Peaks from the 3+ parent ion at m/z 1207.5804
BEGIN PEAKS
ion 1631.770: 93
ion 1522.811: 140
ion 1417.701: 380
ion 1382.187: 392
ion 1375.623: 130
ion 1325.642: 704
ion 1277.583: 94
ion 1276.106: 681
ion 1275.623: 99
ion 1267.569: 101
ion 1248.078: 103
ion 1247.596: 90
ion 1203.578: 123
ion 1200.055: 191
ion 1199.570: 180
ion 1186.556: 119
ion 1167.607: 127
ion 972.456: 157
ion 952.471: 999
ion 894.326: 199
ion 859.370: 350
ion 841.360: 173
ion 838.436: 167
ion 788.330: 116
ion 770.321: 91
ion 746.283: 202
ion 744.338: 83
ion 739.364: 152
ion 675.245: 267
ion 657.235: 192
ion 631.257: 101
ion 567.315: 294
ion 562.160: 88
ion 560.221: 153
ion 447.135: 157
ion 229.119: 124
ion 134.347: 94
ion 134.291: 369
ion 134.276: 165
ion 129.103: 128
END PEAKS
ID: LDTDDDLAIVGTEAYEGVIKQGDSYDVGNGYTVK (highly likely, 90%)
Mods: none | Precursor error: +3.9 ppm | Share of listed intensity explained: 37% | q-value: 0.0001 | From protein: S-layer protein (slp, Q6M088) | Taxon: Methanococcus maripaludis
What each peak is:
BEGIN PEAKS
ion 1631.770: 93 n/a
ion 1522.811: 140 n/a
ion 1417.701: 380 n/a
ion 1382.187: 392 n/a
ion 1375.623: 130 n/a
ion 1325.642: 704 n/a
ion 1277.583: 94 n/a
ion 1276.106: 681 n/a
ion 1275.623: 99 n/a
ion 1267.569: 101 n/a
ion 1248.078: 103 n/a
ion 1247.596: 90 n/a
ion 1203.578: 123 n/a
ion 1200.055: 191 n/a
ion 1199.570: 180 n/a
ion 1186.556: 119 n/a
ion 1167.607: 127 n/a
ion 972.456: 157 b9+
ion 952.471: 999 y9+
ion 894.326: 199 n/a
ion 859.370: 350 b8+
ion 841.360: 173 b8-H2O+
ion 838.436: 167 n/a
ion 788.330: 116 b7+
ion 770.321: 91 b7-H2O+
ion 746.283: 202 n/a
ion 744.338: 83 n/a
ion 739.364: 152 n/a
ion 675.245: 267 b6+
ion 657.235: 192 b6-H2O+
ion 631.257: 101 n/a
ion 567.315: 294 y5+
ion 562.160: 88 n/a
ion 560.221: 153 b5+
ion 447.135: 157 internal DTDD
ion 229.119: 124 b2+
ion 134.347: 94 n/a
ion 134.291: 369 n/a
ion 134.276: 165 n/a
ion 129.103: 128 y1-H2O+
END PEAKS

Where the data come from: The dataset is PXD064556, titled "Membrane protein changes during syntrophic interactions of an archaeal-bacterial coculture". Organisms in this study: Nitratidesulfovibrio vulgaris str. Hildenborough and Methanococcus maripaludis S2. Experimental condition: treatment: monoculture; material: whole cells; medium: CCMA medium, anaerobic, 37 °C; time: stationary phase. Digested with trypsin. Fragmentation by HCD; spectra measured on Orbitrap Exploris 480.